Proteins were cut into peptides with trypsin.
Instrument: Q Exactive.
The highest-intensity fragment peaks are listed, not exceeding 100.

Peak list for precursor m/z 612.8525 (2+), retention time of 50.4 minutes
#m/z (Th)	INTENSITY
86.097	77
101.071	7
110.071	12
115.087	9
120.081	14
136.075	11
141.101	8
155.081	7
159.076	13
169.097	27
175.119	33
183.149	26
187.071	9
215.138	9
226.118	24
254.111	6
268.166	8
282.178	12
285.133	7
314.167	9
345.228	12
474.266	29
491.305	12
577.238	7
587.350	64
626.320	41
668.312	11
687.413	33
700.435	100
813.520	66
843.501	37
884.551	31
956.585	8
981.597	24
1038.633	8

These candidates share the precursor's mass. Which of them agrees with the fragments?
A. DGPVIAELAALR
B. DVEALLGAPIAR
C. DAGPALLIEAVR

Option C, DAGPALLIEAVR. The b and y ions that match come to 1 for A, 1 for B and 11 for C.

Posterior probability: 99%
Peaks accounted for: imm(L/I) at 86.097 | internal-PA-CO at 141.101 | internal-GP at 155.081 | a2 at 159.076 | internal-PA at 169.097 | y1 at 175.119 | b2 at 187.071 | internal-AGP at 226.118 | internal-PAL at 282.178 | y3 at 345.228 | y4 at 474.266 | y9++ at 491.305 | y5 at 587.350 | y6 at 700.435 | y7 at 813.520 | y8 at 884.551 | y9 at 981.597 | y10 at 1038.633